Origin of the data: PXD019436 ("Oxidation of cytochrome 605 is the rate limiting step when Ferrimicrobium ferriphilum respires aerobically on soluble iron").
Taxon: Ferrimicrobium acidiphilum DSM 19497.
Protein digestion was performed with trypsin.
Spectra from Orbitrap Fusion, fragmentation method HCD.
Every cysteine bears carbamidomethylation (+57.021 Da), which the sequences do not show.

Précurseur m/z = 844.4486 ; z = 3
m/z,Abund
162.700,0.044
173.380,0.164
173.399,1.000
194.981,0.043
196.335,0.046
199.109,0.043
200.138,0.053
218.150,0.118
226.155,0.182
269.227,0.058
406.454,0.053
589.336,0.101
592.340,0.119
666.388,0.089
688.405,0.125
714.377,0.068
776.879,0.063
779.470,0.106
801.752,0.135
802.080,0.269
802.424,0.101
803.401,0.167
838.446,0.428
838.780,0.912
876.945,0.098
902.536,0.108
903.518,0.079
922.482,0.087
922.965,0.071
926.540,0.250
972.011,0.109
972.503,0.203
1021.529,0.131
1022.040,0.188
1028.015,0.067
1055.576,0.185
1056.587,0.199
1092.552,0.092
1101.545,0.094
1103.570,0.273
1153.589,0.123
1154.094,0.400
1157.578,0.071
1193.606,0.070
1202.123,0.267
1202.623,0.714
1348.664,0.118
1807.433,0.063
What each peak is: 218.150 = y_2 +AK, 666.388 = y_6, 779.470 = y_7 +L, 926.540 = y_8 +F, 1055.576 = y_9 +E, 592.340 = y_10²⁺ +K, 714.377 = y_12²⁺ +ED, 922.482 = y_16²⁺, 972.011 = y_17²⁺ +V, 1021.529 = y_18²⁺ +V, 1153.589 = y_20²⁺ +TY, 1202.123 = y_21²⁺ +P, 801.752 = y_21³⁺, 226.155 = b_2 +KP, 589.336 = b_5 +TYV, 688.405 = b_6 +V, 902.536 = b_8 +TL, 1348.664 = b_12, 803.401 = b_14²⁺ +KE, 876.945 = b_15²⁺ +F, 1157.578 = b_20²⁺, 200.138 = y_2-H2O, 1193.606 = y_21-NH3²⁺, 1092.552 = b_19-NH3²⁺, 838.446 = precursor-H2O³⁺, 838.780 = precursor-NH3³⁺, 199.109 = PT internal, 802.080 = y_21³⁺ isotope, 1022.040 = y_18²⁺ isotope, 1056.587 = y_9 isotope, 1202.623 = y_21²⁺ isotope
Call: KPTYVVTLSDEDKEFLTSFIAK
Estimated probability: 99%
Close rivals: none found
Formula: C117H183N25O37; Calculated mass: 2530.3207 Da; Mass error: +1.3 ppm; Matched intensity: 67%; Bond coverage: 13 of 21; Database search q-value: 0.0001